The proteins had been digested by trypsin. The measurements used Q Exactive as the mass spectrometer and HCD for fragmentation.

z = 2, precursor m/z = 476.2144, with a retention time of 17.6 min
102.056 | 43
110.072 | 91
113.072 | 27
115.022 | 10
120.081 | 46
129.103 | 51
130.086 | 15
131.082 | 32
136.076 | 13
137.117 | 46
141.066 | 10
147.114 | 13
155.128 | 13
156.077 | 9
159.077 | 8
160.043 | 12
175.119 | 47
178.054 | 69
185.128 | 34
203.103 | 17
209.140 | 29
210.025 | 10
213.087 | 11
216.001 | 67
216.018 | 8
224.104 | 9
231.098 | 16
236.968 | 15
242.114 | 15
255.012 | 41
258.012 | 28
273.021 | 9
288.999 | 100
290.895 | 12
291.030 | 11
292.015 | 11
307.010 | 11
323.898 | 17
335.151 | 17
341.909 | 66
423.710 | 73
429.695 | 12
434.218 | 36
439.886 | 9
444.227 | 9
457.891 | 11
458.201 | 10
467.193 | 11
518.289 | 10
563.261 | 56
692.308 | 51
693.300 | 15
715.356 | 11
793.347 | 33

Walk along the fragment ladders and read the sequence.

A neutral mass of 950.414 Da follows from the precursor at m/z 476.2144 with charge 2+.

Reading from the C-terminal end, the y series starts at water plus a proton (19.018):
y1 175.119: +156.101 = R
y2 335.151: +160.032 = C(+57.02)
y3 434.218: +99.067 = V
y4 563.261: +129.043 = E
y5 692.308: +129.047 = E
y6 793.347: +101.039 = T
Last y -> MH+ (whole peptide): 158.07 = a gap (could be A + S, or G + T, in either order)

Sequence with mass gaps: [gap 158.07]TEEVC(+57.02)R.

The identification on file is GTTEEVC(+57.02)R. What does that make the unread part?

GT accounts for the 158.07 gap (calc. 158.069).
The whole peptide comes to 950.413 Da, against 950.414 measured.

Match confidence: 0.99
Fragment annotation:
- y4, 563.261
- y5, 692.308
- y1, 175.119
- E immonium, 102.056
- y3, 434.218
- y6, 793.347
- a2, 131.082
- y2, 335.151
- b3-H2O, 242.114
- b2-H2O, 141.066
- b2, 159.077